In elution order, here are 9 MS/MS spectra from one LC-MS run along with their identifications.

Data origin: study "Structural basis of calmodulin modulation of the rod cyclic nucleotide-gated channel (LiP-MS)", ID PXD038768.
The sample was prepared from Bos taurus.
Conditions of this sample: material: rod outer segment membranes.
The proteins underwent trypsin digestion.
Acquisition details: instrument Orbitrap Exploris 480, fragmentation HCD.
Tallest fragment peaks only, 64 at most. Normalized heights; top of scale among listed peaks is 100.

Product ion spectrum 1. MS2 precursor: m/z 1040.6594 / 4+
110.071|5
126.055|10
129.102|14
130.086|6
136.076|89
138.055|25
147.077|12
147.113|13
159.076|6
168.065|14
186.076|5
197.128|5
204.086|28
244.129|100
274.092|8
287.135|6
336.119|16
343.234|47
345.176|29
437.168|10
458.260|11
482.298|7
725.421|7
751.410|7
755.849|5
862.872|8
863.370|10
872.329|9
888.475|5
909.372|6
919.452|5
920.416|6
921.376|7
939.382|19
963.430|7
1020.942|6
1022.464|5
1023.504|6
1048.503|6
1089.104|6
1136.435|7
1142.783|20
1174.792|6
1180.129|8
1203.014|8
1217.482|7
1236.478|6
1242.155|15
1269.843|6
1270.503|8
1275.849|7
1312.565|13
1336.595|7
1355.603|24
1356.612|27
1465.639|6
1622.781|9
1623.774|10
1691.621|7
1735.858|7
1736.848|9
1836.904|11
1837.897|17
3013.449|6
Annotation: 147.113 (y1) | 343.234 (y3) | 458.260 (y4) | 751.410 (y7) | 888.475 (y8) | 1048.503 (y9) | 1336.595 (y11) | 1465.639 (y12) | 862.872 (y14++) | 1312.565 (y22++) | 1180.129 (y29+++) | 336.119 (b3) | 437.168 (b4) | 129.102 (y1-H2O) | 130.086 (y1-NH3) | 287.135 (int TGQ) | 110.071 (Imm-H) | 136.076 (Imm-Y) | 863.370 (y14++ M+1)
Candidate peptides:
* DGYTGQNC(cam)NDC(cam)NHGYYNSDSIC(cam)VEC(cam)QC(cam)HGHVDPVK: probable
Chemical formula: C167H243N53O63S5 | Calculated mass: 4158.6044 Da | Backbone bonds with an ion: 13 of 34 | Protein's organism: Bos taurus | Stretches of unproven order: D1-Y3, G5-Q6, N7-H13, G14-I21, C22-V23, C25-Q26, G29-V31, P33-V34

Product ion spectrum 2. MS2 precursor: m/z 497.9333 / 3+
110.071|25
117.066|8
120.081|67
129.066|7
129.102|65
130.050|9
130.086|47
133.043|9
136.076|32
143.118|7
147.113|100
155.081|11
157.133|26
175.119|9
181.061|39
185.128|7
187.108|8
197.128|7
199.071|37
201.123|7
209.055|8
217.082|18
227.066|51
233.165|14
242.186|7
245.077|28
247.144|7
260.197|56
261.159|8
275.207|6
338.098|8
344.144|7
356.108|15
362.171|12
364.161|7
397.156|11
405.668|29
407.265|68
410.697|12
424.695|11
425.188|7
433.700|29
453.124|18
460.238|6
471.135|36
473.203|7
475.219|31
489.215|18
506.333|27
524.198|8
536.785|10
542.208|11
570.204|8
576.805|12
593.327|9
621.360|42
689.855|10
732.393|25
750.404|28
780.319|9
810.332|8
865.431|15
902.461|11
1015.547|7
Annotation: 147.113 (y1) | 275.207 (y2) | 902.461 (y7) | 1015.547 (y8) | 576.805 (y9++) | 689.855 (y11++) | 460.238 (y11+++) | 129.102 (y1-H2O) | 130.086 (y1-NH3) | 364.161 (int PEH) | 110.071 (Imm-H) | 120.081 (Imm-F) | 136.076 (Imm-Y)
Candidate peptides:
* IPEHLTDTYFKK: confident
Chemical formula: C70H106N16O20 | Calculated mass: 1490.7769 Da | Backbone bonds with an ion: 6 of 11 | Stretches of unproven order: P2-E3, T6-F10

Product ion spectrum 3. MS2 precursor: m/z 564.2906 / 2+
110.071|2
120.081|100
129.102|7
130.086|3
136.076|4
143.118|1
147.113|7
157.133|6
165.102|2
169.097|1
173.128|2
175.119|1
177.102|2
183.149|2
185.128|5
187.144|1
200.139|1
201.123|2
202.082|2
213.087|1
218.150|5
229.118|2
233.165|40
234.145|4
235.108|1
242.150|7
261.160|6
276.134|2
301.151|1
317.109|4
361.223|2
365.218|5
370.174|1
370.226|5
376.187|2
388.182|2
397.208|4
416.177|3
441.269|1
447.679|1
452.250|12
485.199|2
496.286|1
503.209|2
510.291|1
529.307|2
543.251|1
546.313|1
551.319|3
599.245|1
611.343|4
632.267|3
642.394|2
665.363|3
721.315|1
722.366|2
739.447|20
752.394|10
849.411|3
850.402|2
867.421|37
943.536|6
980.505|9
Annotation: 147.113 (y1) | 218.150 (y2) | 365.218 (y3) | 452.250 (y4) | 551.319 (y5) | 665.363 (y6) | 752.394 (y7) | 867.421 (y8) | 980.505 (y9) | 261.160 (b2) | 376.187 (b3) | 129.102 (y1-H2O) | 130.086 (y1-NH3) | 200.139 (y2-H2O) | 201.123 (y2-NH3) | 849.411 (y8-H2O) | 850.402 (y8-NH3) | 233.165 (a2) | 202.082 (int SN) | 229.118 (int LD) | 235.108 (int SF) | 301.151 (int SNV) | 317.109 (int DSN) | 388.182 (int SNVS) | 416.177 (int DSNV) | 120.081 (Imm-F)
Candidate peptides:
* FLDSNVSFAK: confident
Chemical formula: C52H78N12O16 | Calculated mass: 1126.5659 Da | Backbone bonds with an ion: 9 of 9 | Protein's organism: Bos taurus | Stretches of unproven order: none

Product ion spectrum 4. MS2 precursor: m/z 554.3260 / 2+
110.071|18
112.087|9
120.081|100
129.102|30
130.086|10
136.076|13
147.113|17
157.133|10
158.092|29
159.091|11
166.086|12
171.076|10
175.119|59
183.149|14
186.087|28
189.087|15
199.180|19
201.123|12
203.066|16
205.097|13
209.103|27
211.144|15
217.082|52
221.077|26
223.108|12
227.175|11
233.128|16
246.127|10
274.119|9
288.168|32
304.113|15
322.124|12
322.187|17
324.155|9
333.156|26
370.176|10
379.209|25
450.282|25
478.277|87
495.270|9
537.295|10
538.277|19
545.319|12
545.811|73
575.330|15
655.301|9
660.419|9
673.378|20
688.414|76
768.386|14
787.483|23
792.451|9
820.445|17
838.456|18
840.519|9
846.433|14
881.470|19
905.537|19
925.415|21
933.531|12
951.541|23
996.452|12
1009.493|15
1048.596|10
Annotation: 175.119 (y1) | 838.456 (y6) | 951.541 (y7) | 545.319 (b4) | 673.378 (b5) | 820.445 (b6) | 933.531 (b7) | 158.092 (y1-NH3) | 792.451 (a6) | 905.537 (a7) | 545.811 (p-NH3++) | 112.087 (Imm-R-NH3) | 120.081 (Imm-F)
Candidate peptides:
* RLFQQFLR: confident
Chemical formula: C52H82N16O11 | Calculated mass: 1106.6349 Da | Backbone bonds with an ion: 6 of 7 | Protein's organism: Bos taurus | Stretches of unproven order: F3-Q4

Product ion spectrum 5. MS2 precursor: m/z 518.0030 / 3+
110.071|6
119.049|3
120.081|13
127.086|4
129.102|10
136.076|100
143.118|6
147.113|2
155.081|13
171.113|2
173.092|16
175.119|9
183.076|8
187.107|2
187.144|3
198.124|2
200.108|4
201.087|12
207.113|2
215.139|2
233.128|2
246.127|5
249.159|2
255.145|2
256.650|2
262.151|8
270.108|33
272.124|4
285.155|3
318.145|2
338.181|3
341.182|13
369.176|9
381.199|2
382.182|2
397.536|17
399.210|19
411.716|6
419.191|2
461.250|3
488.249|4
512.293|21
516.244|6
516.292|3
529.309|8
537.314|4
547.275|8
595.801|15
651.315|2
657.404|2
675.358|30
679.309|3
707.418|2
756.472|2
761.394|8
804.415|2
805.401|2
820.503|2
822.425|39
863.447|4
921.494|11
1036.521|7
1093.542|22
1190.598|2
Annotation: 175.119 (y1) | 529.309 (y5) | 657.404 (y6) | 756.472 (y7)
Candidate peptides:
* KIQLTVLVKPSGIR: probable
Chemical formula: C71H130N20O18 | Calculated mass: 1550.9872 Da | Backbone bonds with an ion: 4 of 13 | Protein's organism: Bos taurus | Stretches of unproven order: K1-L7, P10-I13

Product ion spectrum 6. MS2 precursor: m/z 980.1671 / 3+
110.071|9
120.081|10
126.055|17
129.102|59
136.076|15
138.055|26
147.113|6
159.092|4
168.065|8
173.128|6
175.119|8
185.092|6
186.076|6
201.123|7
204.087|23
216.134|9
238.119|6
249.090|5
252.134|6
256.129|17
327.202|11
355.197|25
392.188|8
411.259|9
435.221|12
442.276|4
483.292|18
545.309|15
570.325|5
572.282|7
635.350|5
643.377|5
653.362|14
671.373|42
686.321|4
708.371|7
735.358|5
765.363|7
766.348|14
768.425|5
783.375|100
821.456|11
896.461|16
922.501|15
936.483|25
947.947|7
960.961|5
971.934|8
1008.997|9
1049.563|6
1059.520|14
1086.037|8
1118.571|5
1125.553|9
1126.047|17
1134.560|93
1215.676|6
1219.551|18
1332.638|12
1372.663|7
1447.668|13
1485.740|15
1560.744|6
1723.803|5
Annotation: 147.113 (y1) | 435.221 (y4) | 572.282 (y5) | 686.321 (y6) | 783.375 (y7) | 392.188 (y7++) | 896.461 (y8) | 1059.520 (y9) | 1219.551 (y10) | 1332.638 (y11) | 1447.668 (y12) | 1560.744 (y13) | 1723.803 (y14) | 1008.997 (y17++) | 1086.037 (y19++) | 1134.560 (y20++) | 159.092 (b3++) | 671.373 (b7) | 768.425 (b8) | 922.501 (b10) | 1215.676 (b13) | 129.102 (y1-H2O) | 216.134 (y2-H2O) | 765.363 (y7-H2O) | 766.348 (y7-NH3) | 1125.553 (y20-H2O++) | 1126.047 (y20-NH3++) | 653.362 (b7-H2O) | 1118.571 (b21-NH3++) | 643.377 (a7) | 185.092 (int PS) | 238.119 (int PSA-H2O) | 252.134 (int PPG) | 256.129 (int PSA) | 355.197 (int PSAV) | 545.309 (int PPGPPV) | 570.325 (int PPVYL) | 110.071 (Imm-H) | 136.076 (Imm-Y)
Candidate peptides:
* TSKPSAVPPGPPVYLDLC(cam)YIPNHSNSK: confident
Chemical formula: C132H204N34O40S | Calculated mass: 2937.4695 Da | Backbone bonds with an ion: 16 of 26 | Protein's organism: Bos taurus | Stretches of unproven order: T1-K3, P4-V7, P9-G10, P11-V13, S24-S26

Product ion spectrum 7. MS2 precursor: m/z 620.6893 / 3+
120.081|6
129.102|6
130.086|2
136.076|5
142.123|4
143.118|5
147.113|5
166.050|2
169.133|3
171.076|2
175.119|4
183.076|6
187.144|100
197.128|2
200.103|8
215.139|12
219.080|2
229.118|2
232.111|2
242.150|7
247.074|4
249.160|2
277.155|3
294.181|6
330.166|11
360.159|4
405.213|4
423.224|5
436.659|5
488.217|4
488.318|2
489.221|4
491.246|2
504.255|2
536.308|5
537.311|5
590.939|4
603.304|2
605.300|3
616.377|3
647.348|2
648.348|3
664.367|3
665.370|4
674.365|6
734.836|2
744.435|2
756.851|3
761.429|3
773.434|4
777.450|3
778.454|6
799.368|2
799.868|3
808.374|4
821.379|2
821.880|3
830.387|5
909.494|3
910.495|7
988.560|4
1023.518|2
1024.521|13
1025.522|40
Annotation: 175.119 (y1) | 504.255 (y4) | 674.365 (y6) | 773.434 (y7) | 761.429 (b8) | 988.560 (b11) | 143.118 (a2)
Candidate peptides:
* IGLHSGPVVAGVVGLTMPR: probable
Chemical formula: C83H142N24O22S | Calculated mass: 1859.0451 Da | Backbone bonds with an ion: 6 of 18 | Protein's organism: Bos taurus | Stretches of unproven order: I1-V8, V9-G11, G14-L15, T16-P18

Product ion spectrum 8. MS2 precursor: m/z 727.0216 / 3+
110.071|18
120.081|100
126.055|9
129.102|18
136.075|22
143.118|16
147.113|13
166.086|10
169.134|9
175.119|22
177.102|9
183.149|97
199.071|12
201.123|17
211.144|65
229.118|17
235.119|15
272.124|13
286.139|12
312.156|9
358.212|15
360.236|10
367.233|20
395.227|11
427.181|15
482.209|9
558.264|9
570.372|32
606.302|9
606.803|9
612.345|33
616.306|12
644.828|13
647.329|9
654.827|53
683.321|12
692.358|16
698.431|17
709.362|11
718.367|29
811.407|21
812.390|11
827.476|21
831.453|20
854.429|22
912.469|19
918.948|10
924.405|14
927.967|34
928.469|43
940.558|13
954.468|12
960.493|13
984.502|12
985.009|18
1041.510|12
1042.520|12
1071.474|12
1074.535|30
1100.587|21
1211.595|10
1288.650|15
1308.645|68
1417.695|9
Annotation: 175.119 (y1) | 360.236 (y3) | 570.372 (y5) | 698.431 (y6) | 827.476 (y7) | 940.558 (y8) | 1100.587 (y9) | 1288.650 (y11) | 644.828 (y11++) | 1417.695 (y12) | 199.071 (b2-H2O) | 312.156 (b3-H2O) | 427.181 (b4-H2O) | 286.139 (int DLG) | 120.081 (Imm-F)
Candidate peptides:
* ESLDLGFEGMC(cam)LEQPIGKR: confident
Chemical formula: C93H151N25O31S2 | Calculated mass: 2178.0449 Da | Backbone bonds with an ion: 9 of 18 | Protein's organism: Bos taurus | Stretches of unproven order: E1-F7, G9-M10, P15-I16, G17-K18
Probably co-isolated: IPIFSAAGLPHNEIAAQIC(cam)R [z=3] - 211.144 (b2) | 647.329 (y5) | 718.367 (y6) | 831.453 (y7) | 960.493 (y8) | 1074.535 (y9) | 1211.595 (y10) | 1308.645 (y11)

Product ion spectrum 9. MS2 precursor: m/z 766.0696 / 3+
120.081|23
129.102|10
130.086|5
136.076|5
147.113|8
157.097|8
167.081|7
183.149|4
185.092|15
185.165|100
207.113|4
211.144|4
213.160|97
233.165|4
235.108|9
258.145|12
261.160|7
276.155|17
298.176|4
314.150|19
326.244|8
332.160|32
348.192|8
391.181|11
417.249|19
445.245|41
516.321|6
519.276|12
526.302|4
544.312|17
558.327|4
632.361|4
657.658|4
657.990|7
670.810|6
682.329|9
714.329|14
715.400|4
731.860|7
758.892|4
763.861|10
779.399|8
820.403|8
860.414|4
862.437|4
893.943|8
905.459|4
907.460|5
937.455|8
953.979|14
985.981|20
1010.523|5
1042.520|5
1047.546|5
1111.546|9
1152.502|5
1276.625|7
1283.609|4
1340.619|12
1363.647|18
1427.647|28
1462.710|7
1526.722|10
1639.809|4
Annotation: 147.113 (y1) | 276.155 (y2) | 391.181 (y3) | 519.276 (y4) | 632.361 (y5) | 779.399 (y6) | 907.460 (y7) | 1111.546 (y9) | 1340.619 (y12) | 670.810 (y12++) | 1427.647 (y13) | 714.329 (y13++) | 1526.722 (y14) | 763.861 (y14++) | 1639.809 (y15) | 820.403 (y15++) | 893.943 (y16++) | 937.455 (y17++) | 985.981 (y18++) | 657.658 (y18+++) | 1042.520 (y19++) | 213.160 (b2) | 326.244 (b3) | 129.102 (y1-H2O) | 130.086 (y1-NH3) | 258.145 (y2-H2O) | 715.400 (y6-CH4SO) | 1047.546 (y9-CH4SO) | 1276.625 (y12-CH4SO) | 1363.647 (y13-CH4SO) | 682.329 (y13-CH4SO++) | 1462.710 (y14-CH4SO) | 731.860 (y14-CH4SO++) | 905.459 (y17-CH4SO++) | 953.979 (y18-CH4SO++) | 1010.523 (y19-CH4SO++) | 185.165 (a2) | 157.097 (int PS-CO) | 167.081 (int PS-H2O) | 183.149 (int LP-CO) | 185.092 (int PS) | 207.113 (int SF-CO) | 211.144 (int LP) | 233.165 (int FL-CO) | 235.108 (int SF) | 261.160 (int FL) | 298.176 (int LPS) | 314.150 (int PSF-H2O) | 332.160 (int PSF) | 348.192 (int SFL) | 445.245 (int LPSF) | 544.312 (int PSFLV) | 120.081 (Imm-F) | 657.990 (y18+++ M+1)
Candidate peptides:
* VILPSFLVSGGDGFQM(ox)IKDEK: confident
Chemical formula: C104H166N24O32S | Calculated mass: 2295.1821 Da | Backbone bonds with an ion: 16 of 20 | Protein's organism: Bos taurus | Stretches of unproven order: V1-I2, G10-D12, G13-F14